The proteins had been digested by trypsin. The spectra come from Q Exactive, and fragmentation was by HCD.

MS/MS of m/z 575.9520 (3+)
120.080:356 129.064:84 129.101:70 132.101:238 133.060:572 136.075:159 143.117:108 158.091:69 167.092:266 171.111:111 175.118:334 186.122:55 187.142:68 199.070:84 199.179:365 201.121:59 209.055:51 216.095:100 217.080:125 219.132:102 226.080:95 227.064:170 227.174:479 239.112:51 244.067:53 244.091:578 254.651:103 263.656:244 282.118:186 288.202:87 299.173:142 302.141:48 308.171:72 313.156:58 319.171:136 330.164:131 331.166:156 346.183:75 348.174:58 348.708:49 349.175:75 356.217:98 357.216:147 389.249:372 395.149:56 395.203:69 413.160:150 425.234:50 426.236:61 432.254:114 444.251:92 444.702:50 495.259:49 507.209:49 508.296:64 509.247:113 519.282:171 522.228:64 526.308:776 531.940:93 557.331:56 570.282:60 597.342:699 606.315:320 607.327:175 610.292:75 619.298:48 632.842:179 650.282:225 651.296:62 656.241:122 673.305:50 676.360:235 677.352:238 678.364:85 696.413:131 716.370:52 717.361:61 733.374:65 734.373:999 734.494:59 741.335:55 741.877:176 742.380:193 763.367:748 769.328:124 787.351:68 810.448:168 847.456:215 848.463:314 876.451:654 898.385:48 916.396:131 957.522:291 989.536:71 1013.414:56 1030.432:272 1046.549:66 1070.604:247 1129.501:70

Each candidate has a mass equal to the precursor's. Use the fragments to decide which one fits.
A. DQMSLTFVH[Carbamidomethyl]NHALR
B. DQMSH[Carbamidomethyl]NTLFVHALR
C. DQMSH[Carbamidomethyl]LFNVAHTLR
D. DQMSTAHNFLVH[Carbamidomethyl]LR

C; DQMSH[Carbamidomethyl]LFNVAHTLR. Matched b and y ions by option: 6 for A, 8 for B, 21 for C and 6 for D.

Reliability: 90%
Fragment matches: imm. F (120.080); y1-NH3 (158.091); y1 (175.118); y3-H2O++ (186.122); a2 (216.095); b2-H2O (226.080); b2-NH3 (227.064); b2 (244.091); y4-H2O++ (254.651); y4++ (263.656); y2 (288.202); y5++ (299.173); internal VAH (308.171); y6++ (348.708); y3 (389.249); internal MSH[Carbamidomethyl]-H2O (395.149); internal SH[Carbamidomethyl]L (395.203); internal MSH[Carbamidomethyl] (413.160); b8-NH3++ (507.209); y4-H2O (508.296); y4 (526.308); p-NH3+++ (570.282); y5 (597.342); y10++ (632.842); b5 (656.241); y11++ (676.360); y6 (696.413); y12-NH3++ (733.374); a6 (741.335); y12++ (741.877); y12++ iso1 (742.380); b6 (769.328); y7 (810.448); b7-H2O (898.385); b7 (916.396); y8 (957.522); b8-NH3 (1013.414); b8 (1030.432); y9 (1070.604); b9 (1129.501)